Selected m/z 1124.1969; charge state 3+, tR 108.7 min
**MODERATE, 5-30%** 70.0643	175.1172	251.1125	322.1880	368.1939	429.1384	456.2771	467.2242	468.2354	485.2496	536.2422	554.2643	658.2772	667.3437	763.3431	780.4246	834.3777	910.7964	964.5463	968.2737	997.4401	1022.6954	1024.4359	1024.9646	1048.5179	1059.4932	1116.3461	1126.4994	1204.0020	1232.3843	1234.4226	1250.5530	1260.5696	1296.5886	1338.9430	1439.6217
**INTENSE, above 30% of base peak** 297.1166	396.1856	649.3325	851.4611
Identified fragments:
- y1+ +R, 175.1172
- y2+ +F, 322.1880
- y3+ +Y, 485.2496
- y5+ +DY, 763.3431
- y6+ +A, 834.3777
- y7+ +Y, 997.4401
- y8+ +E, 1126.4994
- y11+ +NQA, 1439.6217
- y16++, 1024.4359
- y20++, 1204.0020
- y21++ +I, 1260.5696
- imm P, 70.0643
Match: AGPAVASILAIGTSNPSNYFNQAEYADYYFR
Estimated probability: 90%
Formula: C154H220N38O48 | Precursor mass error: -7.5 ppm | Bond coverage: 11 of 30 | Source protein: Stilbene synthase 6 (STS6, A0A1B2LQT2) | Location: 18-48 | Precursor neutral mass: 3369.569 Da | Residues the ladder does not order: A1-A10, G12-N15, P16-F20, N21-A23, D27-Y28

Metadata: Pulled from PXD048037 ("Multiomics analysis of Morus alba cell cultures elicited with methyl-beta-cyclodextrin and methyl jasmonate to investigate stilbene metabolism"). The origin of the sample is Morus alba. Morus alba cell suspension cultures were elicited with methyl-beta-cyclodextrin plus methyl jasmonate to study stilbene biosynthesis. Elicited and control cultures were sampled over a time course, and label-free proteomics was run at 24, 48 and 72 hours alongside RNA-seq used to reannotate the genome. The sample: material: suspension culture cells; extract: total protein, phenol extraction, tryptic digest; time: 72 h. Protein digestion was performed with trypsin. MS2 spectra: CID, acquired on 6550 iFunnel Q-TOF LC/MS.